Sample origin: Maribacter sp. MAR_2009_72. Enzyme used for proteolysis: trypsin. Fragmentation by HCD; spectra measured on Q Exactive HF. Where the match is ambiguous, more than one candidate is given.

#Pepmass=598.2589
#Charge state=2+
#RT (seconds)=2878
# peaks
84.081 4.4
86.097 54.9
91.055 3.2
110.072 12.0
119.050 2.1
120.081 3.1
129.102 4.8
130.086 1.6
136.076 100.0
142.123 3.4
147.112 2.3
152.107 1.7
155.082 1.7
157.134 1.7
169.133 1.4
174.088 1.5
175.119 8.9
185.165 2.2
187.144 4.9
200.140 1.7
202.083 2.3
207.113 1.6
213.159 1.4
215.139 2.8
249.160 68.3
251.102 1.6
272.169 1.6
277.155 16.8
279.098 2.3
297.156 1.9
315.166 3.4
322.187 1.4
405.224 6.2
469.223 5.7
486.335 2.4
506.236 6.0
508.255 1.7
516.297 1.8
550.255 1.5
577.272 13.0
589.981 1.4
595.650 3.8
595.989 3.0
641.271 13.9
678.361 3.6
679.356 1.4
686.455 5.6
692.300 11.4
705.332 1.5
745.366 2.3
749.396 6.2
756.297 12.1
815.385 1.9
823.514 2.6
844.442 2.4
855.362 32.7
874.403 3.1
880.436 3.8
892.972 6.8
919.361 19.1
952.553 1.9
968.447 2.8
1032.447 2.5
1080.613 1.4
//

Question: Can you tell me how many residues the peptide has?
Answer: 9 residues long.

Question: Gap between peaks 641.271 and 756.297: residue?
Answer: The gap amounts to 115.026; the matching residue is aspartate (D) at residue mass 115.027.

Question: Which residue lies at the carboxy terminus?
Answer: It is arginine (R).

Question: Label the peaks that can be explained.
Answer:
175.119,y1+ +R
469.223,y3+ +FM[+15.9949]
641.271,y5+ +GD
756.297,y6+ +D
919.361,y7+ +Y
1032.447,y8+ +L
277.155,b2+ +YL
405.224,y3-CH4SO+
577.272,y5-CH4SO+
692.300,y6-CH4SO+
855.362,y7-CH4SO+
968.447,y8-CH4SO+
249.160,a2+
251.102,int(YD-CO)
279.098,int(YD)
86.097,imm(L/I)
120.081,imm(F)
136.076,imm(Y)

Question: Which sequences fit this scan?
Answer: YLYDGDFM[+15.9949]R (0.99)
Another precursor seems to contribute: NSLMAGITTMR/2 at m/z 597.80, with b2+ 202.083, b3+ 315.166, y4+ 508.255, y6+ 678.361, y7+ 749.396, y8+ 880.436